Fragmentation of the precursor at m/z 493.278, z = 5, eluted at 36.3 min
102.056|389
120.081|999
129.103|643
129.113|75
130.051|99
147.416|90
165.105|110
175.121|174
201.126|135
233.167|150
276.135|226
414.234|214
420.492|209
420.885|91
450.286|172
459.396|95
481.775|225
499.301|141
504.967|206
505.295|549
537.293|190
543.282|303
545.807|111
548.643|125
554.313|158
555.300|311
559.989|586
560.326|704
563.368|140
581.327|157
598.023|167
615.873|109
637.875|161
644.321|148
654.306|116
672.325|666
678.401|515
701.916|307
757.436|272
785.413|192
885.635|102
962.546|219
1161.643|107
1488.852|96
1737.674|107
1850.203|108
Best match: KLGDEELFQKLAQGNIDLFKR
Assignment confidence: high
PTMs: none
Formula: C111H180N30O33
Calculated mass: 2461.3329 Da
Intensity explained: 65%
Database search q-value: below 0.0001
Source protein: 4Fe-4S ferredoxin-type, iron-sulphur binding domain protein (DEACI_0458, A0A8S0W6G6)
Neutral mass: 2461.354 Da
Fragment annotation: 102.056: E immonium, 120.081: F immonium, 129.113: R immonium, 175.121: y1+, 276.135: int. FQ, 414.234: b4+, 450.286: y3+, 481.775: y8++, 537.293: y9-NH3++, 543.282: b5+, 545.807: y9++, 559.989: y14+++, 560.326: y14+++ M+1, 563.368: y4+, 581.327: y10++, 637.875: y11++, 654.306: b6-H2O+, 672.325: b6+, 678.401: y5+, 701.916: y12++, 757.436: y13-NH3++, 785.413: b7+, 962.546: y8+, 1161.643: y10+

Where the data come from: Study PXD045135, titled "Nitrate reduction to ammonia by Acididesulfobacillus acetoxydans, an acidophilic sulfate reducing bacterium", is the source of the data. The sample was sourced from Acididesulfobacillus acetoxydans. Experimental condition: strain: DSM 29876; material: cells; medium: anoxic basal medium with glycerol and yeast extract; time: mid-exponential phase; treatment: sulfate as electron acceptor (20 mM sulfate). Cleavage enzyme: trypsin. Instrument and fragmentation method: Orbitrap Exploris 480, HCD.